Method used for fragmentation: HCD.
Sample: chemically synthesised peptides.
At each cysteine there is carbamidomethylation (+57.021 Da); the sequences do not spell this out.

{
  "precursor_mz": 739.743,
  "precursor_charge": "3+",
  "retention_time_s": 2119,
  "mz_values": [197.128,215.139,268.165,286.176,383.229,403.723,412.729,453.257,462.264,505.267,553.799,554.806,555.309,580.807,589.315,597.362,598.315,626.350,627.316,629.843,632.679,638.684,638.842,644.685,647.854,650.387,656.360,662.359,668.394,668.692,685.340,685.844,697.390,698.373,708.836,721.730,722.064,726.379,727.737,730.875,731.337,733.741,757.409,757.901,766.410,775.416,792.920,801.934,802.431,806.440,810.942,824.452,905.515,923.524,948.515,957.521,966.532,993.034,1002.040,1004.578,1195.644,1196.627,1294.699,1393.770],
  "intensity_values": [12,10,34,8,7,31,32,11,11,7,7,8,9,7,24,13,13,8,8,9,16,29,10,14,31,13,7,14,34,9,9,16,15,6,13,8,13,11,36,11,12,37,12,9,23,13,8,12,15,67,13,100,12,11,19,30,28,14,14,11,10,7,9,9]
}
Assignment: ITAPTLAPGNSTAVVPTPTPPSK
Estimated confidence: good
Modifications: none
Formula: C99H165N25O32
Theoretical neutral mass: 2216.2052 Da
Explained intensity: 62%
Bonds covered: 10 of 22
Precursor neutral mass: 2216.207 Da
Residues the ladder does not order: I1-T2, T5-L6, P8-G9, N10-A13, P16-T17, P18-K23
Assignments: y8 824.452, y8-H2O 806.440, precursor-H2O+++ 733.741, b3-H2O 268.165, b7 668.394, y8++ 412.729, y8-H2O++ 403.723, y20-H2O++ 957.521, y20++ 966.532, y16-H2O++ 766.410, y17-H2O++ isotope 802.431, y20+++ 644.685, y21-H2O++ 993.034, y21++ 1002.040, y17++ 810.942, y16++ 775.416, b7-H2O 650.387, b6 597.362, b2-H2O 197.128, y17-H2O++ 801.934, y9-H2O 905.515, y9 923.524, y9++ 462.264, y10-H2O 1004.578, y9-H2O++ 453.257, b2 215.139, b13 1195.644, b14 1294.699, b15 1393.770, y6 626.350, b3 286.176, b4 383.229, y14++ 698.373